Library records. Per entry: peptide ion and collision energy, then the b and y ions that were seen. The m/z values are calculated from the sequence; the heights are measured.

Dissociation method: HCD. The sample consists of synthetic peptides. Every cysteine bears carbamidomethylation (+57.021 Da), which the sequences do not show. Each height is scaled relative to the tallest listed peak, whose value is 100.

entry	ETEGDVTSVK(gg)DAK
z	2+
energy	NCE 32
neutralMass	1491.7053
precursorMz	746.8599
mass/charge,Abundance,label
147.1128,5,y1
218.1499,14,y2
231.0975,11,b2
333.1768,14,y3
360.1401,2,b3
431.7351,1,y7^2+
481.2693,1,y8^2+
532.1885,7,b5
575.3148,35,y4
631.2570,3,b6
631.8148,2,y11^2+
674.3832,15,y5
682.3386,1,y12^2+
761.4152,48,y6
862.4629,100,y7
961.5313,33,y8
1076.5582,15,y9
1133.5797,40,y10
1262.6223,17,y11

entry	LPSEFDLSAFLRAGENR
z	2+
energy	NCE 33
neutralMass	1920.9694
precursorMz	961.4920
mass/charge,Abundance,label
175.1190,14,y1
211.1441,4,b2
289.1619,31,y2
298.1761,4,b3
427.2187,4,b4
475.2259,4,y4
517.2805,2,y9^2+
546.2631,11,y5
560.7965,3,y10^2+
617.3386,100,y11^2+
674.8521,5,y12^2+
689.3141,12,b6
748.3862,23,y13^2+
802.3981,3,b7
812.9075,7,y14^2+
815.4482,2,y7
856.4235,24,y15^2+
904.9500,33,y16^2+
1120.5858,2,y10
1233.6698,6,y11
1348.6968,2,y12
1376.7208,3,b12
1495.7653,3,y13
1633.8220,14,b15
1711.8398,3,y15
1747.8650,7,b16

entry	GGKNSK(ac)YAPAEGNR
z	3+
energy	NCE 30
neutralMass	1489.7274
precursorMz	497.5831
mass/charge,Abundance,label
175.1190,1,y1
243.1452,1,b3
307.6665,5,b6^2+
322.1616,42,y6^2+
346.1833,9,y3
357.1881,2,b4
357.6801,3,y7^2+
389.1981,5,b7^2+
444.2201,3,b5
473.2431,1,b9^2+
475.2259,12,y4
546.2631,20,y5
614.3256,16,b6
643.3158,100,y6
714.3529,8,y7
777.3890,12,b7
848.4261,10,b8
877.4163,4,y8

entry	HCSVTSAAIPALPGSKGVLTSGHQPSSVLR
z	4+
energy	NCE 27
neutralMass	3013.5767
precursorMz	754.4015
mass/charge,Abundance,label
175.1190,2,y1
298.0968,10,b2
372.1607,12,b7^2+
407.6793,25,b8^2+
464.2213,13,b9^2+
484.1973,4,b4
512.7477,8,b10^2+
548.2662,6,b11^2+
602.9989,25,y18^3+
604.8082,2,b12^2+
640.6935,6,y19^3+
658.3882,23,y6
672.2770,2,b6
696.7235,87,y21^3+
719.3940,4,y14^2+
734.4182,6,y22^3+
743.3141,12,b7
743.7197,2,b23^3+
786.4059,15,b24^3+
814.3512,56,b8
855.4683,4,y17^2+
903.9947,92,y18^2+
906.5030,2,y28^3+
927.4353,50,b9
960.5367,8,y19^2+
996.0552,6,y20^2+
1044.5817,100,y21^2+
1046.5464,2,b22^2+
1095.5251,6,b11
1101.1237,4,y22^2+
1208.6093,6,b12

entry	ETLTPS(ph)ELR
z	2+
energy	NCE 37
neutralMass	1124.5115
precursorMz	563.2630
mass/charge,Abundance,label
175.1190,86,y1
231.0975,34,b2
288.2030,100,y2
341.1520,86,y5^2+
344.1816,5,b3
391.6758,10,y6^2+
417.2456,14,y3
681.2968,5,y5
782.3444,9,y6